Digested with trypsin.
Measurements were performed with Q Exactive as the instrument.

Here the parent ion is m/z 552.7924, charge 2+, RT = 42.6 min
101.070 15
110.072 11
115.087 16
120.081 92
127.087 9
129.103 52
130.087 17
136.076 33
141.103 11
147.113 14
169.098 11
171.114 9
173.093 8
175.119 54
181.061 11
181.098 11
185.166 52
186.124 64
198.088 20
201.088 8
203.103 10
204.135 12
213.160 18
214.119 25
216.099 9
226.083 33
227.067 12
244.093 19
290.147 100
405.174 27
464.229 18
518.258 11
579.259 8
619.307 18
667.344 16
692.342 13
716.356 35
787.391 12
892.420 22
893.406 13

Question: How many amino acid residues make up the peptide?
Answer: It contains 10 residues.

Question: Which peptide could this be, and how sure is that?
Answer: LVAEIDSAMR 99%

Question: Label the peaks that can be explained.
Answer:
175.119 y1
464.229 y4
579.259 y5
692.342 y6
892.420 y8
213.160 b2
185.166 a2

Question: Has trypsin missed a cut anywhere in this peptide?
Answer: The peptide contains none.